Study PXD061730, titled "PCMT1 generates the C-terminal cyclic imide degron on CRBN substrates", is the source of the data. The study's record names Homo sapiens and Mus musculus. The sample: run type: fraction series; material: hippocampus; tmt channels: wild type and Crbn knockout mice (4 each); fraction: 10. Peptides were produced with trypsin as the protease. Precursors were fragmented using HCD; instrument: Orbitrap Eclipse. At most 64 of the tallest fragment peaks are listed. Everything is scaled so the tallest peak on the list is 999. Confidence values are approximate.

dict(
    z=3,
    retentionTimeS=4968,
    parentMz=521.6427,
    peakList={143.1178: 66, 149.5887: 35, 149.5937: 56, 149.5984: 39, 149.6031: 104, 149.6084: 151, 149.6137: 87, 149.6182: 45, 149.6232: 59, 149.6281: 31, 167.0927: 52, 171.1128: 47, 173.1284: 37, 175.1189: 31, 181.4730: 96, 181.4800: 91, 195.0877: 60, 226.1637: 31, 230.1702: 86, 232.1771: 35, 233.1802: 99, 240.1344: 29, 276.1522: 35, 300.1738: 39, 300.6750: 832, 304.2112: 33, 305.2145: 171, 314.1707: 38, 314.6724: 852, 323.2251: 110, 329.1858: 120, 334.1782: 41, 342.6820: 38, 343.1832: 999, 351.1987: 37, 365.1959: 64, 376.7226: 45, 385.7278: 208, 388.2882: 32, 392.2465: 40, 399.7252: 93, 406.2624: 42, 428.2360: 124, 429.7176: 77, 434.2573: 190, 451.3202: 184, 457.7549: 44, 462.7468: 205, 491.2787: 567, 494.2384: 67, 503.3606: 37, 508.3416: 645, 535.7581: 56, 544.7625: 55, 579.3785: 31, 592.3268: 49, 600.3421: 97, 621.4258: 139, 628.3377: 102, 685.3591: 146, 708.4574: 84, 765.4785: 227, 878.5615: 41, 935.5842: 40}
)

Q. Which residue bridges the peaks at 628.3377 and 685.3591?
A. Observed difference: 57.0214. Matching residue: glycine (G). Residue mass: 57.0215.

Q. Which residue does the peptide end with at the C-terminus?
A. K = lysine.

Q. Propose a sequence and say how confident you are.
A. (tmtpro)-EGHGLGSLGK(tmtpro), 99%

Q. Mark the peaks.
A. 143.12 -> int(GL-CO); 167.09 -> int(GH-CO); 171.11 -> int(GL); 195.09 -> int(GH); 226.16 -> y1++; 305.21 -> intact tag; 314.67 -> b3++; 334.18 -> b4-H2O++; 343.18 -> b4++; 365.20 -> int(GHGL); 399.73 -> b5++; 406.26 -> a1; 428.24 -> b6++; 434.26 -> b1; 451.32 -> y1; 462.75 -> b7-H2O++; 491.28 -> b2; 508.34 -> y2; 600.34 -> a3; 621.43 -> y3; 628.34 -> b3; 685.36 -> b4; 708.46 -> y4; 765.48 -> y5; 878.56 -> y6; 935.58 -> y7

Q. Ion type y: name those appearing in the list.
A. y1, y2, y3, y4, y5, y6 and y7.

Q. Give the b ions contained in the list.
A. b1, b2, b3, b4, b5 and b6.

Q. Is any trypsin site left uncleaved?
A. No missed cleavages.